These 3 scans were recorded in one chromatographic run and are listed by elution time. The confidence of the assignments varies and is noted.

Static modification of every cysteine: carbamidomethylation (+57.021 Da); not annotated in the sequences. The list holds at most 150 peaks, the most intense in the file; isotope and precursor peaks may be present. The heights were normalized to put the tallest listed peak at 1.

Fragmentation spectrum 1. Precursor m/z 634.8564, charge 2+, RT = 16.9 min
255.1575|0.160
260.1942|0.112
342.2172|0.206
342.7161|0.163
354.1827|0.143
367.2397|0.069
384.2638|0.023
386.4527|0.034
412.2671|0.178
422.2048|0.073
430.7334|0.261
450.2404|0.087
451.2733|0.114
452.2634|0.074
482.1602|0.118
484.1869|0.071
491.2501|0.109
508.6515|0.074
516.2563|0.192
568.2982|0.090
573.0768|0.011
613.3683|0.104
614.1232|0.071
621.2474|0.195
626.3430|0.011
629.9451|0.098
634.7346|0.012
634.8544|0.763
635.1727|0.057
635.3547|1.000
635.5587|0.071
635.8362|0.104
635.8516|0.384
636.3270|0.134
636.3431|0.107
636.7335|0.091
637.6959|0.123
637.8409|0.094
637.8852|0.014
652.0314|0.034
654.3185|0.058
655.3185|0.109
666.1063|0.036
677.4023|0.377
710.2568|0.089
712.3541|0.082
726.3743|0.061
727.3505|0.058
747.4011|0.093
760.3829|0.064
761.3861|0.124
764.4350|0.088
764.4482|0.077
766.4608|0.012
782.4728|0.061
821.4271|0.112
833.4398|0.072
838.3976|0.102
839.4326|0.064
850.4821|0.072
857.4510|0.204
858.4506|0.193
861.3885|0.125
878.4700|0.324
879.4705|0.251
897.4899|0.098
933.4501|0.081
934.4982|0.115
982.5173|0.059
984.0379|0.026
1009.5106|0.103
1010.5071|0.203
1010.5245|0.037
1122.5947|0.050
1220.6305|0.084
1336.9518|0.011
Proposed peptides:
- RGVVPPASNMLK	very high, 99%
Matched intensity: 48%; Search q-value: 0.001; Observed mass: 1267.698 Da
Fragment assignments:
260.1942: y_2
760.3829: y_7
857.4510: y_8
412.2671: b_4
677.4023: b_7
764.4350: b_8
878.4700: b_9
1009.5106: b_10
1122.5947: b_11
839.4326: y_8-H2O
747.4011: b_8-NH3
430.7334: b_9-H2O^2+
850.4821: a_9
626.3430: precursor-NH3^2+
634.8544: precursor^2+
635.3547: precursor^2+ M+1
635.8516: precursor^2+ M+2
858.4506: y_8 M+1
879.4705: b_9 M+1

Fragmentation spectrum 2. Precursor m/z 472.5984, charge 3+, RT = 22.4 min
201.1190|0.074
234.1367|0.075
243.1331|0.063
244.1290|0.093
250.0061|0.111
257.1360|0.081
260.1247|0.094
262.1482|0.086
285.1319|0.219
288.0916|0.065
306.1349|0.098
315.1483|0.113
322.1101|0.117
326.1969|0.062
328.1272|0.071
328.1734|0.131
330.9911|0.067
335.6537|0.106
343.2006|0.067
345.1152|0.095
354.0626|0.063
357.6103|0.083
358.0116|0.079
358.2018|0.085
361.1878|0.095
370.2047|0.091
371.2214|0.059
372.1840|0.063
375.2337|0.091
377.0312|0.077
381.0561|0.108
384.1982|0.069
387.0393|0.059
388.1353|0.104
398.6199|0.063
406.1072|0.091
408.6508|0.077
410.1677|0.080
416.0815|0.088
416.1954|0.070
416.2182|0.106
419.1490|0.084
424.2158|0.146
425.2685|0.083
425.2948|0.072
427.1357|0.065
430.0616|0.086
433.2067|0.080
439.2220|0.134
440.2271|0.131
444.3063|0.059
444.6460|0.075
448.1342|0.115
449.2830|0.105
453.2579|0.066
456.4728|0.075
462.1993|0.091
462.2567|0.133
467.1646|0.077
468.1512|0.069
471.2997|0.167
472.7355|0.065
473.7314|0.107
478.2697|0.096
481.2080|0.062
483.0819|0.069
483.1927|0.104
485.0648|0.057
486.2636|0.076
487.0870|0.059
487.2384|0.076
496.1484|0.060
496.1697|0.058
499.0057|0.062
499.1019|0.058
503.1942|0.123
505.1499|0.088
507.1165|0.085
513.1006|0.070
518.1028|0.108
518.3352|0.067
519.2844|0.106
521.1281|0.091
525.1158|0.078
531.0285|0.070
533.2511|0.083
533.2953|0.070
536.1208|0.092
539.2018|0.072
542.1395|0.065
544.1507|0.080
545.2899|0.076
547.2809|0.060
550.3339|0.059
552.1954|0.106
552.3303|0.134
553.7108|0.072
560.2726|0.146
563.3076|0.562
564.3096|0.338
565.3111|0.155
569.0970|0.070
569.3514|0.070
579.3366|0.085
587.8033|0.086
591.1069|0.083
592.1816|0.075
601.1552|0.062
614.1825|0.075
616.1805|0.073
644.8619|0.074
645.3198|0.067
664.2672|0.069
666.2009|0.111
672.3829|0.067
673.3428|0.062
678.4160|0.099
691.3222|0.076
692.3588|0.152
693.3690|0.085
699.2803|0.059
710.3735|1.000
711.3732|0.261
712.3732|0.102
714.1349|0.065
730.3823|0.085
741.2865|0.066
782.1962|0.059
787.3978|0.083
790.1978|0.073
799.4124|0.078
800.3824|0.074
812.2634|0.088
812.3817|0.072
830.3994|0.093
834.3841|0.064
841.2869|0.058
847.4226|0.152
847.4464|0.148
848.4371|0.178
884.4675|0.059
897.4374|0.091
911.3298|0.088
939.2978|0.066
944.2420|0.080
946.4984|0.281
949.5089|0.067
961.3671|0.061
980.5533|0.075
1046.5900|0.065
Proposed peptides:
- KIEVVHFTSLSR	very high, 99%
Matched intensity: 28%; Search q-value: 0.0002; Observed mass: 1414.773 Da
Fragment assignments:
262.1482: y_2
375.2337: y_3
462.2567: y_4
563.3076: y_5
710.3735: y_6
847.4226: y_7
424.2158: y_7^2+
946.4984: y_8
587.8033: y_10^2+
371.2214: b_3
569.3514: b_5
358.2018: y_3-NH3
545.2899: y_5-H2O
692.3588: y_6-H2O
830.3994: y_7-NH3
453.2579: b_4-NH3
552.3303: b_5-NH3
384.1982: VHF internal
564.3096: y_5 M+1
565.3111: y_5 M+2
711.3732: y_6 M+1
712.3732: y_6 M+2

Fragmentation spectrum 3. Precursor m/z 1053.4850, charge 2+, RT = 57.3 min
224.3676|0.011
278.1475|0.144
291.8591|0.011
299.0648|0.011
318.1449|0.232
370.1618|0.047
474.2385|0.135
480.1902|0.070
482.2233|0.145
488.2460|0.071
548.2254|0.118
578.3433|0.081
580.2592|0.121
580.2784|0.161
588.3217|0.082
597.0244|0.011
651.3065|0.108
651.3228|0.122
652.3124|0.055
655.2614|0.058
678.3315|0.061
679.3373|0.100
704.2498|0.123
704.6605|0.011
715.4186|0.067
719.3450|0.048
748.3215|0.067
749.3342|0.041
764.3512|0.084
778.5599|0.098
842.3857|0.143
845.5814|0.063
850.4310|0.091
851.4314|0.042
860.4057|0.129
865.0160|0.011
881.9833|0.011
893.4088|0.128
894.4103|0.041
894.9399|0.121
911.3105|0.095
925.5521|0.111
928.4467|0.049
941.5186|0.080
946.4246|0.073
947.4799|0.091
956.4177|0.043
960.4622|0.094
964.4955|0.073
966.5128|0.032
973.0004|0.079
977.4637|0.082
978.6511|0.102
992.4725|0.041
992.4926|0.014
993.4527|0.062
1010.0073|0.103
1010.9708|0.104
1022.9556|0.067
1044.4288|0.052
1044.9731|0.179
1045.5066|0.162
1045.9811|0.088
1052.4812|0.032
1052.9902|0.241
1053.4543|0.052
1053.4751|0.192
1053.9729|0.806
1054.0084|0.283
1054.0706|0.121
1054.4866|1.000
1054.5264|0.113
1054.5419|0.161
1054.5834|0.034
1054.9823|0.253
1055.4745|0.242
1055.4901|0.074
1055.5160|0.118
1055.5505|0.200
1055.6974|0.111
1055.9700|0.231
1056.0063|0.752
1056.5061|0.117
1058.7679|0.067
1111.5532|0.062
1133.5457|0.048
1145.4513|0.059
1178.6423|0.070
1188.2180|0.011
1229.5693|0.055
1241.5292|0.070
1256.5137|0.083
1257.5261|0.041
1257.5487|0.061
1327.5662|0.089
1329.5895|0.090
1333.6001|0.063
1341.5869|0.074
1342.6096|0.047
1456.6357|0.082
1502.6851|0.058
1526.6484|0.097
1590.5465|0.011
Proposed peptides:
- GLM[+15.9949]VYANQVASDMM[+15.9949]VSVMK	low, 50%
- GLM[+15.9949]VYANQVASDM[+15.9949]MVSVMK	low, 40%
Observed mass: 2104.955 Da
Fragment assignments, assuming the first:
278.1475: y_2
956.4177: y_8
318.1449: b_3
580.2784: b_5
651.3228: b_6
893.4088: b_8
992.4926: b_9
748.3215: b_7-NH3
1045.5066: b_10-H2O
1133.5457: b_11-NH3
1526.6484: b_14-NH3
1044.9731: precursor-NH3^2+
894.4103: b_8 M+1

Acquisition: Experimental condition: organism: Macaca fascicularis; material: sperm. Protease for the digest: trypsin. Measured on timsTOF Pro.